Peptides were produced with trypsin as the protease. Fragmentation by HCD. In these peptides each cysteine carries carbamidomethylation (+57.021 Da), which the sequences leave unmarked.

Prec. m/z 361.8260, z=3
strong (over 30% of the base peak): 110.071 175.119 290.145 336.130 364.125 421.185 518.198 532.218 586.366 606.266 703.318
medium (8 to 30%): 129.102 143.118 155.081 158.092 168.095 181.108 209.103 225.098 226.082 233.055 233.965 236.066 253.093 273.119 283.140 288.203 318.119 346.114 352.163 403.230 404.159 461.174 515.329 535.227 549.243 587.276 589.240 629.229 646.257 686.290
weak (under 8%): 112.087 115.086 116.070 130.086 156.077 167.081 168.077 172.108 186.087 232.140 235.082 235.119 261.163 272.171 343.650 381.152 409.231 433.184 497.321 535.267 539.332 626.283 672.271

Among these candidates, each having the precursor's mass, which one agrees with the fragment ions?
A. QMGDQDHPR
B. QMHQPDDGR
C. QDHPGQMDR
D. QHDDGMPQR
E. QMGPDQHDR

C, which is QDHPGQMDR.

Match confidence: 0.99
Ions assigned:
m/z 175.119: y1
m/z 290.145: y2
m/z 421.185: y3
m/z 549.243: y4
m/z 606.266: y5
m/z 703.318: y6
m/z 352.163: y6(2+)
m/z 381.152: b3
m/z 535.227: b5
m/z 158.092: y1-NH3
m/z 273.119: y2-NH3
m/z 404.159: y3-NH3
m/z 532.218: y4-NH3
m/z 589.240: y5-NH3
m/z 686.290: y6-NH3
m/z 343.650: y6-NH3(2+)
m/z 226.082: b2-H2O
m/z 364.125: b3-NH3
m/z 461.174: b4-NH3
m/z 518.198: b5-NH3
m/z 646.257: b6-NH3
m/z 155.081: internal PG
m/z 186.087: internal GQ
m/z 225.098: internal DH-CO
m/z 235.119: internal HP
m/z 253.093: internal DH
m/z 283.140: internal PGQ
m/z 110.071: Imm-H
m/z 112.087: Imm-R-NH3